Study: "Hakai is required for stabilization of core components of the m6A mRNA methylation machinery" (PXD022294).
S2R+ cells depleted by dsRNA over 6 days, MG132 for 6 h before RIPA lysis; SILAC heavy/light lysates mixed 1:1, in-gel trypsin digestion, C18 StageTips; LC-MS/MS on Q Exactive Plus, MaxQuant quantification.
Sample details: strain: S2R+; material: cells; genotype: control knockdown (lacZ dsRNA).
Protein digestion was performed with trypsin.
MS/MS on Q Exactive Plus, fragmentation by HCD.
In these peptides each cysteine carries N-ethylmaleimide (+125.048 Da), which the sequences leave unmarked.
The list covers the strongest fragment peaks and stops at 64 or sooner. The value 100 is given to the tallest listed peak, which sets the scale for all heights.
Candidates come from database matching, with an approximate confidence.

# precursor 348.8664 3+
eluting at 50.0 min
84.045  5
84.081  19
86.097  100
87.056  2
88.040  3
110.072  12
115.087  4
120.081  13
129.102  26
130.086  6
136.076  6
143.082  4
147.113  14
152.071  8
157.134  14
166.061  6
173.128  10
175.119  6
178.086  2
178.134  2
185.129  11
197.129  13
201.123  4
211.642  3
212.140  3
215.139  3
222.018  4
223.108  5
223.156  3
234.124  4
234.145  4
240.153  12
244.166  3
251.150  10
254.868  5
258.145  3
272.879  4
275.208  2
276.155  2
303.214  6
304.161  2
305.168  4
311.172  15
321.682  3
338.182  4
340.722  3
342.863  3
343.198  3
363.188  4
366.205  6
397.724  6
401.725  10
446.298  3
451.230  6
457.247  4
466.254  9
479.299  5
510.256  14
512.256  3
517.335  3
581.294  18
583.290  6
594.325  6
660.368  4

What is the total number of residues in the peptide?
9 amino acid residues.

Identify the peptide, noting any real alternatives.
LHSLDGFKK
Estimated confidence: very strong
Also possible: none

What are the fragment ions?
Imm-K-NH3 at 84.081; Imm-L/I at 86.097; Imm-D at 88.040; Imm-H at 110.072; Imm-F at 120.081; y1-H2O at 129.102; y1-NH3 at 130.086; y1 at 147.113; internal SL-CO at 173.128; internal SL at 201.123; y3 2+ at 211.642; a2 at 223.156; y4 2+ at 240.153; b2 at 251.150; y2 at 275.208; y8 3+ at 311.172; b3 at 338.182; parent-H2O 3+ at 342.863; parent-H2O 3+ isotope at 343.198; y7 2+ at 397.724; y8-H2O 2+ at 457.247; y8 2+ at 466.254; y4 at 479.299; y5 at 594.325